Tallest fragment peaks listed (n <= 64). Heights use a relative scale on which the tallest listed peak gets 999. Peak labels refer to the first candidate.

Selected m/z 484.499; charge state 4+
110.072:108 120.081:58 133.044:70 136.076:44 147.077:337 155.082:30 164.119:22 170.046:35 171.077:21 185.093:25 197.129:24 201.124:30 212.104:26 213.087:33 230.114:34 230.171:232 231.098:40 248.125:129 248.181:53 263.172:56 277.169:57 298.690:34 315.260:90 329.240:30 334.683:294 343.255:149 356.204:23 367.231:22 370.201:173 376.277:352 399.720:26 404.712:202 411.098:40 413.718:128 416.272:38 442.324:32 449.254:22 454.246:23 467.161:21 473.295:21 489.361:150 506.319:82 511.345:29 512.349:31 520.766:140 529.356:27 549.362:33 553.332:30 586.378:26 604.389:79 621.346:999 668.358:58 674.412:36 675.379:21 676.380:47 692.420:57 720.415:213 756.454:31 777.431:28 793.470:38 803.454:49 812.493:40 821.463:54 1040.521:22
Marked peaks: 376.277 = y1+, 489.361 = y2+, 604.389 = y3+, 329.240 = b1+, 416.272 = b2+, 553.332 = b3+, 277.169 = b3++, 668.358 = b4+, 334.683 = b4++, 370.201 = b5++, 413.718 = b6++, 1040.521 = b8+, 520.766 = b8++, 586.378 = y3-H2O+, 404.712 = b6-H2O++, 454.246 = b7-H2O++, 110.072 = H immonium, 133.044 = C(cam) immonium, 230.171 = whole tag
Rank 1: [+229.1629]-VSHN[+0.9840]ASVDMC[+57.0215]DLK[+229.1629] (0.99)
Formula: C75[13C]8H137N19[15N]2O27S2; Matched intensity: 40%; Backbone bonds with an ion: 10 of 12; From protein: Adhesion G-protein coupled receptor G1 (Adgrg1, Q8K209); Protein positions: 168-180; Species: Mus musculus; Measured neutral mass: 1933.967 Da; Stretches of unproven order: V7-D8, M9-C10

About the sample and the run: Species of origin: Mus musculus. Conditions of this sample: strain: C57BL/6J; material: pancreatic islets.